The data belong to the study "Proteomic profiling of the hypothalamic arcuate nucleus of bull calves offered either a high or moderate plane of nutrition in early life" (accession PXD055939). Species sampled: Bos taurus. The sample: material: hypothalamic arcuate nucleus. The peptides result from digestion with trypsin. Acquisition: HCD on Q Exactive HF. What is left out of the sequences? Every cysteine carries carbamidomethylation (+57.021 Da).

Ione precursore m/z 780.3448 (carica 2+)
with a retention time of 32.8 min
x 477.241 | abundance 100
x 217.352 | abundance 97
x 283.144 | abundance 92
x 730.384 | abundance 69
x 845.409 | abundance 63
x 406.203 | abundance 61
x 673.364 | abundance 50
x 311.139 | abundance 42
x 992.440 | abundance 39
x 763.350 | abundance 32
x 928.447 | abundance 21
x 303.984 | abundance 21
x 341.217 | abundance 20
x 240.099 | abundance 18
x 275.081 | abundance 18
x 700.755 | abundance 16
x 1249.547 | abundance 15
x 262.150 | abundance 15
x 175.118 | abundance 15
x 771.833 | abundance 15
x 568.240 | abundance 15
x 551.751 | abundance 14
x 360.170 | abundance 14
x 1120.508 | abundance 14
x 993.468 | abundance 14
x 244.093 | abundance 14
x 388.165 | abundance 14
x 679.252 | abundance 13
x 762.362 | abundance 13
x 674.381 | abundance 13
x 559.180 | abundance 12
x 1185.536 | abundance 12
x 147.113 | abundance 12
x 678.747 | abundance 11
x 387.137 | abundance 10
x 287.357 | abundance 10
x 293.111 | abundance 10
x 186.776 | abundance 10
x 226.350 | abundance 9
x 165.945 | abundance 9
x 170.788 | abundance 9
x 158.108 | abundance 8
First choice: FYEQM(+15.99)N(+0.98)GPVAGSSR - high, 99%
PTMs: oxidation on M5 and deamidation on N6; Monoisotopic mass: 1558.6722 Da; Error: +1.8 ppm; Intensity explained: 60%; Cleavages seen: 10 of 13; Precursor neutral mass: 1558.675 Da
Peak labels: 175.118 y1; 262.150 y2; 283.144 a2; 293.111 int(YE); 311.139 b2; 406.203 y4; 477.241 y5; 551.751 y11-H2O^2+; 568.240 b4; 673.364 y7; 730.384 y8; 771.833 parent-NH3^2+; 845.409 y9; 928.447 y10-CH4SO; 992.440 y10; 1120.508 y11; 1249.547 y12